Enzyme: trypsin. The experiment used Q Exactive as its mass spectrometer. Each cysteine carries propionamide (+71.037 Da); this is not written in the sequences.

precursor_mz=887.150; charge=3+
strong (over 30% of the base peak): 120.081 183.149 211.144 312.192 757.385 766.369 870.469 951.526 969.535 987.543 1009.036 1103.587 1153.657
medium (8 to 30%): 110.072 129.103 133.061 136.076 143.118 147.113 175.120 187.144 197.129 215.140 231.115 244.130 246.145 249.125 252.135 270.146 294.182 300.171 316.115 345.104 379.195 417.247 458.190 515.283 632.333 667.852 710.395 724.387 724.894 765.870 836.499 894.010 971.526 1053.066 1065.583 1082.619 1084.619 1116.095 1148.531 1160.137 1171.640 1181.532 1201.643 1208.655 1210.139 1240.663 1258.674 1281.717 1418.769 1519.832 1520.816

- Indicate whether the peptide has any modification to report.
  Modifications to report: none.

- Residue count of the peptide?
  The peptide is 25 residues long.

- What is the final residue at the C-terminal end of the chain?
  R (arginine).

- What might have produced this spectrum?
  SGVPLTMAGLNVTHQALVLPQDIER 99%

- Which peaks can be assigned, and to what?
  y1: 175.12
y3: 417.25
y6²⁺: 379.20
y7: 870.47
y8: 969.54
y9: 1082.62
y10: 1153.66
y11: 1281.72
y12: 1418.77
y13: 1519.83
y18²⁺: 987.54
y19²⁺: 1053.07
y20²⁺: 1103.59
y21²⁺: 1160.14
y22²⁺: 1208.66
b3: 244.13
b8: 757.39
y8-H2O: 951.53
y9-NH3: 1065.58
internal PL-CO: 183.15
internal LT-CO: 187.14
internal VP: 197.13
internal PL: 211.14
internal LT: 215.14
internal PLT-H2O: 294.18
internal PLT: 312.19
immonium H: 110.07

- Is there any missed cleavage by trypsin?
  Zero.

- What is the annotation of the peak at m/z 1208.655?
  Peak at m/z 1208.655, assigned y22²⁺: the last 22 residues (PLTMAGLNVTHQALVLPQDIER), charge 2+.

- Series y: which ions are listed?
  y1, y3, y6, y7, y8, y9, y10, y11, y12, y13, y18, y19, y20, y21 and y22.